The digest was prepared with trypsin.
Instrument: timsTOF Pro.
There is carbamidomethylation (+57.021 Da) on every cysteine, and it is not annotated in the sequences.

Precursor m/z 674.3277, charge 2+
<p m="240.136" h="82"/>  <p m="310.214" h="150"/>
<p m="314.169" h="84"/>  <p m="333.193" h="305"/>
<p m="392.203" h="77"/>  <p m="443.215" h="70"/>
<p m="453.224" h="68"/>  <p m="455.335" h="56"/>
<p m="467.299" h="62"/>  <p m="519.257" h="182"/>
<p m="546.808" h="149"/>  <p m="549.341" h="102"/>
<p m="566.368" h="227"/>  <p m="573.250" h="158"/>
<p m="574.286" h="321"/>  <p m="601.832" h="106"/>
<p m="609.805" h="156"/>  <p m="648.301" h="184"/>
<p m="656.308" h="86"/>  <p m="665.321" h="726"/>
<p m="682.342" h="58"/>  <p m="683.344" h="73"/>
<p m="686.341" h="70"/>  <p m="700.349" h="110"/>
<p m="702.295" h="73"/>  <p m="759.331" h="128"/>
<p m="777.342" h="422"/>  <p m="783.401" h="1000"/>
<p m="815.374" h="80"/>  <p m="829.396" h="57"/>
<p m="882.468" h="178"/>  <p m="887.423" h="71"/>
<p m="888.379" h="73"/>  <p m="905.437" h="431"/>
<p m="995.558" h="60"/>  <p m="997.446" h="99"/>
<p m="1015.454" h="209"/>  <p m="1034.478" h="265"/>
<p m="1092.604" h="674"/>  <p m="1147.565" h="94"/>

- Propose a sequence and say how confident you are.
  1) EALEKEEGQ(+0.98)WK | almost certain

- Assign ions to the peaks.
  - 665.321: prec-H2O^2+
- 905.437: y7
- 777.342: y6
- 574.286: y9^2+
- 333.193: y2
- 1034.478: y8
- 1015.454: b9
- 648.301: y5
- 519.257: y4
- 609.805: y10^2+
- 759.331: y6-H2O
- 700.349: b6
- 997.446: b9-H2O
- 1147.565: y9
- 314.169: b3
- 887.423: y7-H2O
- 443.215: b4
- 453.224: y7^2+
- 682.342: b6-H2O
- 829.396: b7